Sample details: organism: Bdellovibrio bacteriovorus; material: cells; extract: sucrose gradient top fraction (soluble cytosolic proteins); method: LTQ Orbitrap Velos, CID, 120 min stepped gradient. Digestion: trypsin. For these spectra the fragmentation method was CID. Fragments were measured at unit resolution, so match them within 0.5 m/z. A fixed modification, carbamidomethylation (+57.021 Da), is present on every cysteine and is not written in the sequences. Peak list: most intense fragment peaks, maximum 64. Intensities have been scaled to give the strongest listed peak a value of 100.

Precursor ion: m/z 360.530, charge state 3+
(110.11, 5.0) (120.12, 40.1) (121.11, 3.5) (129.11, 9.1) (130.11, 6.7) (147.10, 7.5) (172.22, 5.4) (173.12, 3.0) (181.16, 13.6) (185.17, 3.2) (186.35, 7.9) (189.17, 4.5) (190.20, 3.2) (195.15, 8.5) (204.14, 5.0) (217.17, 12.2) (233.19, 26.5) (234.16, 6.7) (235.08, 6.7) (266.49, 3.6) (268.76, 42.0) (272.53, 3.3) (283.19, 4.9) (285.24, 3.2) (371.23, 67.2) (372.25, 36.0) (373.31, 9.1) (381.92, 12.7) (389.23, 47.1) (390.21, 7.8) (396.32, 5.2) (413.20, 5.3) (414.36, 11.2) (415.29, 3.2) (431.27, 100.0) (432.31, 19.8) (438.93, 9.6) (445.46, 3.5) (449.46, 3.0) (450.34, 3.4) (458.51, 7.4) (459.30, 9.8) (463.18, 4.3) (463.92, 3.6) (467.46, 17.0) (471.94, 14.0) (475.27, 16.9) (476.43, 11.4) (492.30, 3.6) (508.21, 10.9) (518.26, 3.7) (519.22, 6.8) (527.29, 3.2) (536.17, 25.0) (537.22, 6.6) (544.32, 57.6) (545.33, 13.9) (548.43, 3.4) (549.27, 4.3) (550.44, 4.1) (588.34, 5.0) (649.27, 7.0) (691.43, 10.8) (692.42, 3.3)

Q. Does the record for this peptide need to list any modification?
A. No, none.

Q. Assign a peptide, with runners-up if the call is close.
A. HNHFLLNGK
Est. probability: 0.99

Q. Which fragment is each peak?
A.
F immonium	120.12
y1-H2O+	129.11
y1+	147.10
b3++	195.15
y2+	204.14
b5+++	217.17
b2-NH3+	235.08
b4++	268.76
b3-H2O+	371.23
b6++	381.92
b3+	389.23
b3+ iso1	390.21
y4+	431.27
y4+ iso1	432.31
b7++	438.93
b8++	467.46
y8++	471.94
b4-H2O+	518.26
b4+	536.17
b4+ iso1	537.22
y5+	544.32
y5+ iso1	545.33
b5+	649.27
y6+	691.43
y6+ iso1	692.42

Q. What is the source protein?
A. Small ribosomal subunit protein uS4A (rpsD1, Q6MJ35, Bdellovibrio bacteriovorus), residues 122 to 130.